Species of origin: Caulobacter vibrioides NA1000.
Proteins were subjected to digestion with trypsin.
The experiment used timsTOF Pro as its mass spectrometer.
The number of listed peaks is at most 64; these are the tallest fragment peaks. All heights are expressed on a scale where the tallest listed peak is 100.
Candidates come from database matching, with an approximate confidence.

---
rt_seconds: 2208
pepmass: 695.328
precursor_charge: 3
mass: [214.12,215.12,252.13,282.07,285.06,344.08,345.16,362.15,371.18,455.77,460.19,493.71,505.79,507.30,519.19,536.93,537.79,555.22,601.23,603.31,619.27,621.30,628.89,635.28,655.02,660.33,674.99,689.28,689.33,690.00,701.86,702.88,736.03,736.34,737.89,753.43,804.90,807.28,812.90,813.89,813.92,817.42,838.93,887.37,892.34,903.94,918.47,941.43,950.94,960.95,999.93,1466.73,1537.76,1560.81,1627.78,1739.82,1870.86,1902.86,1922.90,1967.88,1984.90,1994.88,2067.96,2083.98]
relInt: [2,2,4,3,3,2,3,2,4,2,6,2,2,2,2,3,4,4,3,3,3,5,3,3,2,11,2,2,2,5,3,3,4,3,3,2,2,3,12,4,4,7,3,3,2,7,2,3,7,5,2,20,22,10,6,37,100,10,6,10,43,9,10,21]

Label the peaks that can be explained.
mz,ion
621.30,y(5)
817.42,y(7) +PV
537.79,y(9)²⁺ +TR
603.31,y(10)²⁺ +M
660.33,y(11)²⁺ +N
1466.73,y(12) +F
1537.76,y(13) +A
812.90,y(14)²⁺ +S
1739.82,y(15) +D
1870.86,y(16) +M
1984.90,y(17) +N
214.12,b(2) +VN
345.16,b(3) +M
460.19,b(4) +D
362.15,y(3)-NH3
753.43,y(7)-CH4SO
505.79,y(9)-CH4SO²⁺
1967.88,y(17)-NH3
601.23,b(6)-NH3
689.33,prec-H2O³⁺
2083.98,prec

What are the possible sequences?
VNMDSAFNMTRPVIEGM(+15.99)R (confidence 0.99)

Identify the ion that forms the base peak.
m/z 1870.86 is assigned as y(16), that is, the last 16 residues (MDSAFNMTRPVIEGMR), charge 1+.